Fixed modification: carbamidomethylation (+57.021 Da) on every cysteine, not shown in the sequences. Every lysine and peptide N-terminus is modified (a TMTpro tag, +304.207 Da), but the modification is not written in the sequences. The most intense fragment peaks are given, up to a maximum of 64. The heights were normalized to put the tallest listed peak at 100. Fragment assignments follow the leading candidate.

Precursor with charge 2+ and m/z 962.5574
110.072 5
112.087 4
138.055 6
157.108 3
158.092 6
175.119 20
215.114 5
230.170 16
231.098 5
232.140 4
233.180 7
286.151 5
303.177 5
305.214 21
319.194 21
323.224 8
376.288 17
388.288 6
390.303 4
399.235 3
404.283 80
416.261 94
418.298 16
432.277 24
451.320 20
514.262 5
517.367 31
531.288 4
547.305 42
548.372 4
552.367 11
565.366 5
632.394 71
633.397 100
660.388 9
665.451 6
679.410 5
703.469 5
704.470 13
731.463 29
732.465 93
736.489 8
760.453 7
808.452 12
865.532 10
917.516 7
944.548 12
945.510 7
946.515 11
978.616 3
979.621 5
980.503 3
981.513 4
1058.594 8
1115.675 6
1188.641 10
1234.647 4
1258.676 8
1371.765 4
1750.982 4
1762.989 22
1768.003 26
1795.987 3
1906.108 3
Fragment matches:
* 451.32 = y1 +K
* 552.37 = y2 +T
* 665.45 = y3 +L
* 736.49 = y4 +A
* 865.53 = y5 +E
* 978.62 = y6 +I
* 1115.68 = y7 +H
* 418.30 = b1 +L
* 565.37 = b2 +F
* 679.41 = b3 +N
* 808.45 = b4 +E
* 945.51 = b5 +H
* 1058.59 = b6 +I
* 1258.68 = b8 +EA
* 1371.77 = b9 +L
* 390.30 = a1
* 917.52 = a5
* 110.07 = immonium H
* 305.21 = whole tag
* 946.52 = b5 iso1
* 979.62 = y6 iso1
ID: LFNEHIEALTK as its M+1 isotope
Confidence: 0.90
Runners-up: none
Elemental formula: C76[13C]14H145N17[15N]4O24
Share of listed intensity explained: 18%
Bonds covered: 10 of 10
Protein match: Transcription elongation regulator 1 (TCERG1, A0A9F2QBM6)
Species: Python bivittatus
Neutral mass: 1923.100 Da (M+1 peak)
Residues the ladder does not order: none

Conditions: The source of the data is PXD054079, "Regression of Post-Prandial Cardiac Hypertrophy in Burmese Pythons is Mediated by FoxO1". Source species: Python bivittatus. The sample: material: heart ventricle tissue; mixed: pooled feeding timepoints (TMT multiplex). For digestion, trypsin was used. Which instrument? Q Exactive HF-X. Where isotope peaks gave a fragment's charge, it was converted to its singly charged m/z.